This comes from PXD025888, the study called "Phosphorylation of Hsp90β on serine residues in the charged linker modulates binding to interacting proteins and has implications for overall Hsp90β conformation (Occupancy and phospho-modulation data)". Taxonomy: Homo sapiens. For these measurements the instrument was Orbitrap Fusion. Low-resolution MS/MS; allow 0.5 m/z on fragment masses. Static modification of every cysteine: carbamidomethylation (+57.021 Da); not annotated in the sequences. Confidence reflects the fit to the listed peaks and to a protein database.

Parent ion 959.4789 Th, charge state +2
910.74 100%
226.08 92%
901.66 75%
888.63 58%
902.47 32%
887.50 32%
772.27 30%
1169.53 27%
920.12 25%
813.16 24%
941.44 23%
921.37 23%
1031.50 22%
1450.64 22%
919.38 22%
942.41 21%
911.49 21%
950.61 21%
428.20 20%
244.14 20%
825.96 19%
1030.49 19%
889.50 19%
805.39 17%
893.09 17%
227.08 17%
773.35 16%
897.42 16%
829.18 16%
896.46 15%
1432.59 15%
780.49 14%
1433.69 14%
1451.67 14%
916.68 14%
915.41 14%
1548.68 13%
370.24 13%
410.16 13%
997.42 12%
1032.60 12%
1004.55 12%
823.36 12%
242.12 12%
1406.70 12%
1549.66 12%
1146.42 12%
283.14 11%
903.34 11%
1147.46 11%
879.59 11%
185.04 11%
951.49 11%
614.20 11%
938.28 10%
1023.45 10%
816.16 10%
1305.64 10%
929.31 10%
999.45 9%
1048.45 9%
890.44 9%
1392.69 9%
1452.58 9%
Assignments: 244.14 [y2], 428.20 [y4], 921.37 [y8], 1146.42 [y10], 1548.68 [y14], 887.50 [y16++], 242.12 [b3], 370.24 [b4], 614.20 [b6], 772.27 [b8], 997.42 [b10], 226.08 [y2-H2O], 410.16 [y4-H2O], 823.36 [y8-H3PO4], 1031.50 [y9-H2O], 1048.45 [y10-H3PO4], 1450.64 [y14-H3PO4], 1305.64 [b13-H2O], 1392.69 [b14-H3PO4], 910.74 [p-H3PO4++], 950.61 [p-H2O++], 773.35 [b8 13C], 1032.60 [y9-H2O 13C], 1549.66 [y14 13C]
Call: SGPKPFSAPKPQTS(ph)PSPK
Confidence in the match: 0.90
Other candidates: SGPKPFSAPKPQTSPS(ph)PK (prob. 0.05)
Elemental formula: C83H133N22O28P | Mass error: +1.8 ppm | Share of listed intensity explained: 43% | Bond coverage: 8 of 17 | Protein: Adenylyl cyclase-associated protein 1 (CAP1, Q01518) | Protein positions: 295-312 | Protein's organism: Homo sapiens | Observed mass: 1916.943 Da | Stretches of unproven order: S1-G2, P5-F6, S7-A8, P9-K10, P11-S14, P15-S16, P17-K18